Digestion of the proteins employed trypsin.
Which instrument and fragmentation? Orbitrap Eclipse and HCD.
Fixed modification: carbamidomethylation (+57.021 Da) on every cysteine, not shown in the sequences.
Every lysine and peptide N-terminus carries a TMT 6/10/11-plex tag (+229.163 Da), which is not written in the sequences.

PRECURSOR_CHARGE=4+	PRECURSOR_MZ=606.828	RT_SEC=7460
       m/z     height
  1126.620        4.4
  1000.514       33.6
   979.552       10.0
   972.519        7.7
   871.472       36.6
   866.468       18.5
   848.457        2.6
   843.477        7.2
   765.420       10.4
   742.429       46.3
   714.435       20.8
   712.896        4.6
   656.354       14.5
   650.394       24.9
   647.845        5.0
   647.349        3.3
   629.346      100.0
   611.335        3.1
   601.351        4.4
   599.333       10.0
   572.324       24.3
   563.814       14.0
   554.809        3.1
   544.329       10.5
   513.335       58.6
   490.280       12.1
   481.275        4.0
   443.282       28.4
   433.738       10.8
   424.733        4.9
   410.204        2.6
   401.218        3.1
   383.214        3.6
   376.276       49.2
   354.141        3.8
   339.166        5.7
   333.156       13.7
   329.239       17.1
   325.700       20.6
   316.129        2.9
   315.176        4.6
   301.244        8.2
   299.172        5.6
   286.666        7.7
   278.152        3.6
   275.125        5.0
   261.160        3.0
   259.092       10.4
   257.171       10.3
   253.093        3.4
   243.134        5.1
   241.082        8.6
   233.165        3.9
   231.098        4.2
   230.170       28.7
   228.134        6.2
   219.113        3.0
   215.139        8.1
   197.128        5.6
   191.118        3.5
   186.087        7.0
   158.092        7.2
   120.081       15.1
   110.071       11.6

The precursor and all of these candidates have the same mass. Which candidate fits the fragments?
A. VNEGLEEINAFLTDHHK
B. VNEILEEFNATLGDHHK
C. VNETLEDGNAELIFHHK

Answer: A
Matched b and y ion counts: 23 for A, 11 for B and 8 for C.

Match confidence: 0.99
Annotated peaks: 110.071 imm. H, 120.081 imm. F, 158.092 int(NA-CO), 186.087 int(NA), 191.118 int(AF-CO), 197.128 int(LT-H2O), 215.139 int(LT), 219.113 int(AF), 228.134 int(IN), 230.170 tag ion, 231.098 int(EE-CO), 233.165 int(FL-CO), 241.082 int(EE-H2O), 243.134 int(LE), 253.093 int(DH), 257.171 y(2)^2, 259.092 int(EE), 261.160 int(FL), 275.125 int(HH), 299.172 int(INA), 301.244 a(1), 325.700 y(3)^2, 329.239 b(1), 333.156 int(NAF), 354.141 int(TDH), 376.276 y(1), 383.214 y(4)^2, 424.733 y(5)-H2O^2, 433.738 y(5)^2, 443.282 b(2), 481.275 y(6)-H2O^2, 490.280 y(6)^2, 513.335 y(2), 544.329 a(3), 554.809 y(7)-H2O^2, 563.814 y(7)^2, 572.324 b(3), 599.333 y(8)^2, 601.351 a(4), 611.335 b(4)-H2O, 629.346 b(4), 647.349 y(9)-H2O^2, 647.845 y(9)-NH3^2, 650.394 y(3), 656.354 y(9)^2, 712.896 y(10)^2, 714.435 a(5), 742.429 b(5), 765.420 y(4), 843.477 a(6), 848.457 y(5)-H2O, 866.468 y(5), 871.472 b(6), 972.519 a(7), 979.552 y(6), 1000.514 b(7), 1126.620 y(7)